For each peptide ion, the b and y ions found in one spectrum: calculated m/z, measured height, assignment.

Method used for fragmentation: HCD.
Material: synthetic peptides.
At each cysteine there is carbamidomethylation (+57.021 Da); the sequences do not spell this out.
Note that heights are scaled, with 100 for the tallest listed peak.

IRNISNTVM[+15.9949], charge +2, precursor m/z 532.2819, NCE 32
166.053[100] = y1|265.122[10] = y2|270.192[1] = b2|349.701[1] = b6++|384.235[3] = b3
400.225[6] = b7++|497.319[5] = b4|584.352[7] = b5|698.394[16] = b6|799.442[42] = b7
898.510[35] = b8

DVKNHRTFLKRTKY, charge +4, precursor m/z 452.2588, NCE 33
182.081[33] = y1|215.103[12] = b2|284.166[1] = y4++|310.176[2] = y2|343.198[1] = b3
348.214[1] = y5++|375.704[3] = b6++|404.756[2] = y6++|404.912[4] = y9+++|411.224[1] = y3
450.598[15] = y10+++|457.241[1] = b4|478.290[1] = y7++|488.613[45] = y11+++|499.620[2] = b12+++
499.762[2] = b8++|528.814[2] = y8++|531.311[100] = y12+++|542.318[11] = b13+++|556.304[1] = b9++
564.334[6] = y13+++|567.325[2] = y4|606.864[2] = y9++|675.394[10] = y10++|695.420[3] = y5
698.402[1] = b11++|732.415[16] = y11++|796.463[2] = y12++|808.504[1] = y6

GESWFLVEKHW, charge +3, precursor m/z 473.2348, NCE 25
187.071[27] = b2|205.097[9] = y1|342.156[7] = y2|349.685[2] = y5++|406.227[5] = y6++
470.251[4] = y3|479.761[23] = y7++|572.801[14] = y8++|599.294[11] = y4|607.304[4] = b10++
616.317[100] = y9++|680.838[2] = y10++|698.362[15] = y5|811.446[14] = y6|958.515[17] = y7

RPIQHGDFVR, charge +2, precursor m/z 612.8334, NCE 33
175.119[86] = y1|274.187[7] = y2|402.709[24] = b7++|421.256[100] = y3|476.243[27] = b8++
495.304[7] = b4|534.783[21] = y9++|632.363[10] = b5|730.363[16] = y6|804.411[90] = b7
858.422[5] = y7|951.480[9] = b8|971.506[6] = y8|1050.548[21] = b9|1068.558[42] = y9

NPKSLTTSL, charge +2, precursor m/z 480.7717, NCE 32
132.102[71] = y1|212.103[5] = b2|219.134[100] = y2|320.182[6] = y3|340.198[13] = b3
415.224[2] = b8++|427.230[10] = b4|540.314[11] = b5|641.362[21] = b6|742.409[23] = b7
749.440[5] = y7|829.441[13] = b8|846.493[4] = y8

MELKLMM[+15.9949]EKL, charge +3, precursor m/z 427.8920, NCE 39
132.102[68] = y1|260.197[100] = y2|261.090[45] = b2|374.174[7] = b3|389.239[26] = y3
454.751[8] = y7++|502.269[8] = b4|536.275[39] = y4|615.353[14] = b5|667.315[61] = y5
780.399[37] = y6|908.494[20] = y7